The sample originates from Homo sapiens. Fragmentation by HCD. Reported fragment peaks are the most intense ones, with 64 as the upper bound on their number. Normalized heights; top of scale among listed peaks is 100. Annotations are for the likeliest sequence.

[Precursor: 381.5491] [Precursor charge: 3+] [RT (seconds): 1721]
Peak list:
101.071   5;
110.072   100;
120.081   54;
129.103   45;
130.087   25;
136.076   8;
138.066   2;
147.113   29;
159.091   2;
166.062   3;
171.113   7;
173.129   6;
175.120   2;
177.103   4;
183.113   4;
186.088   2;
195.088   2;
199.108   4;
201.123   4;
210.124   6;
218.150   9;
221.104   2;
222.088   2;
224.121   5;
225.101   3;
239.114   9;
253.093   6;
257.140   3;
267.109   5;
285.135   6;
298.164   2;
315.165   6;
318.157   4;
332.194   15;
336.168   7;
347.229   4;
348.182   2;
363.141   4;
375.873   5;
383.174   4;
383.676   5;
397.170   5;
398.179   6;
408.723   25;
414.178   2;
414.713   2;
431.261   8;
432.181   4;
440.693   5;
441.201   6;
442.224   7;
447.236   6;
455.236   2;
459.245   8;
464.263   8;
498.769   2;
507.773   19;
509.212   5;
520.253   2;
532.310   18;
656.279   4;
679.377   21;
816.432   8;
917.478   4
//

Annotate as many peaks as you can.
110.072 (immonium H), 120.081 (immonium F), 129.103 (y1-18), 130.087 (y1-17), 147.113 (y1), 171.113 (int. PT-28), 186.088 (int. NA), 199.108 (int. PT), 201.123 (y2-17), 218.150 (y2), 221.104 (int. TH-18), 224.121 (b4-17^2), 239.114 (int. TH), 257.140 (int. HF-28), 285.135 (int. HF), 315.165 (y3-17), 318.157 (int. PTH-18), 332.194 (y3), 336.168 (int. PTH), 348.182 (b6-17^2), 375.873 (p-17^3), 408.723 (y7^2), 431.261 (y4), 447.236 (b4-17), 459.245 (y8^2), 464.263 (b4), 498.769 (b9^2), 507.773 (y9^2), 532.310 (y5), 679.377 (y6), 816.432 (y7), 917.478 (y8)

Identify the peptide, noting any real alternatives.
- KPTHFTVNAK (very high, 99%)

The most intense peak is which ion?
The peak at m/z 110.072 is assigned to immonium H, which represents the immonium ion of histidine.